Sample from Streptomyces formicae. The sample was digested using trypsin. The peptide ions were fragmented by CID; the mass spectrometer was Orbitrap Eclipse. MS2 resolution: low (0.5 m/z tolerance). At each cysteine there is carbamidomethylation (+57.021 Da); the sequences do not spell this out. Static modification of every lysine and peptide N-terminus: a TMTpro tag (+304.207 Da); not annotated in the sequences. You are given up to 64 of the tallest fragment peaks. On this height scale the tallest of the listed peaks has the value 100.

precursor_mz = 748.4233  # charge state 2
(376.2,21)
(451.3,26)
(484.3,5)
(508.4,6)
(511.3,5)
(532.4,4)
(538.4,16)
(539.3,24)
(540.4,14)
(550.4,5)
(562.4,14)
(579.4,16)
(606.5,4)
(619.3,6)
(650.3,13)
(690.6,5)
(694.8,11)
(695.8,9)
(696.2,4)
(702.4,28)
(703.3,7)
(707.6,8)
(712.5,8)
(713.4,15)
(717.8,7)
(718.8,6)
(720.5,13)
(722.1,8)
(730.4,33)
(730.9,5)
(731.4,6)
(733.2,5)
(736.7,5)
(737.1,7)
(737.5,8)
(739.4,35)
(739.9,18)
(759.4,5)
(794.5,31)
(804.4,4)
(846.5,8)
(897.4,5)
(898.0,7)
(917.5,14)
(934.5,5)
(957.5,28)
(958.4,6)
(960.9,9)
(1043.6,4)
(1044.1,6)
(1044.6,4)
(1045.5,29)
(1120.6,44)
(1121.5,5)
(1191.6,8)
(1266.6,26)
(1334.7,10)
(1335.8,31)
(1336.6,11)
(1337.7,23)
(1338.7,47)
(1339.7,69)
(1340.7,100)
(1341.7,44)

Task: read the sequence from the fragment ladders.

At charge 2+, a precursor m/z of 748.4233 gives a neutral mass of 1494.832 Da.

Take water plus a proton (19.018) as the start and read the y series from the C-terminus:
y1 451.3: +432.3 = K(+304.21)
y2 579.4: +128.1 = Q
y3 650.3: +70.9 = A
y4 737.5: +87.2 = S
y5 794.5: +57.0 = G
y6 957.5: +163.0 = Y
y7 1120.6: +163.1 = Y
Step from the final y ion to the whole peptide (MH+): 375.2 = A with the terminal +304.21

b ladder, starting at 1.007 for a proton, read from the N-terminus:
b1 376.2: +375.2 = A with the terminal +304.21
b2 539.3: +163.1 = Y
b3 702.4: +163.1 = Y
b4 759.4: +57.0 = G
b5 846.5: +87.1 = S
b6 917.5: +71.0 = A
b7 1045.5: +128.0 = Q
What is left from the last b ion to MH+ less water: 432.3 = K(+304.21)

Spectrum assigned to AYYGSAQK (calc. 1494.833 Da).

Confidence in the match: near certain
Peak assignments: 1120.6 -> y7, 739.4 -> precursor-H2O^2+, 794.5 -> y5, 1045.5 -> b7, 702.4 -> b3, 957.5 -> y6, 451.3 -> y1, 539.3 -> b2, 376.2 -> b1, 579.4 -> y2, 917.5 -> b6, 562.4 -> y2-NH3, 650.3 -> y3, 720.5 -> y4-NH3, 737.5 -> y4, 846.5 -> b5, 703.3 -> b3 M+1, 958.4 -> y6 M+1, 511.3 -> a2, 1121.5 -> y7 M+1, 759.4 -> b4